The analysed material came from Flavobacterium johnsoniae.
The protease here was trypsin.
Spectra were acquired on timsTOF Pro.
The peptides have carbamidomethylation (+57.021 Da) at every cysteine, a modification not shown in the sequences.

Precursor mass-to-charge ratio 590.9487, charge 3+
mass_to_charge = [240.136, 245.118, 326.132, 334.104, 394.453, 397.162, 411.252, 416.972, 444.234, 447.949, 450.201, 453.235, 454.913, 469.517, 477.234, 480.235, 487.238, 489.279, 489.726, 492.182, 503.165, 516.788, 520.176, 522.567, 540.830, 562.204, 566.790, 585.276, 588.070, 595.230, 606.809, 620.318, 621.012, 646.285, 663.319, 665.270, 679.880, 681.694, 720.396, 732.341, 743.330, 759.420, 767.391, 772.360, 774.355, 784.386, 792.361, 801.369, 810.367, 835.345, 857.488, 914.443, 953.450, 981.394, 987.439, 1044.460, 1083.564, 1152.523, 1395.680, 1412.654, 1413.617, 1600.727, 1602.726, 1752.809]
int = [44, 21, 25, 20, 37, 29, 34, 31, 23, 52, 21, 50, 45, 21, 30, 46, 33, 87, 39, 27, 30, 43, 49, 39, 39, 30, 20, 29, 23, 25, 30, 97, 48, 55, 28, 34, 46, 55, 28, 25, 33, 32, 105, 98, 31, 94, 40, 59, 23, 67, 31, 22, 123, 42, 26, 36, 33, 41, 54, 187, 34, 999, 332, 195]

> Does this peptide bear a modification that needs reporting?
The answer is no.

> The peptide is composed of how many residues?
15 amino acid residues.

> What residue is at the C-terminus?
R = arginine.

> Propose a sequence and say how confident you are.
GIGMSDEKWFMNLSR (prob. 98%)

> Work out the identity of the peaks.
334.104: int MSD, 477.234: y7 2+, 489.279: y4, 585.276: precursor-NH3 3+, 620.318: y5, 663.319: y10 2+, 767.391: y6, 772.360: y12 2+, 792.361: y13-NH3 2+, 953.450: y7, 987.439: b9-NH3, 1412.654: y11, 1600.727: y13

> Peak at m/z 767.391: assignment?
m/z 767.391: y6, the last 6 residues (FMNLSR), charge 1+.

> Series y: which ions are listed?
y4, y5, y6, y7, y10, y11, y12 and y13.

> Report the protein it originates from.
3-oxoacyl-[acyl-carrier-protein] synthase-3 (SAMN05444388_101847, A0A1M6PZH4), residues 315 to 329.

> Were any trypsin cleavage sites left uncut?
1: after K8.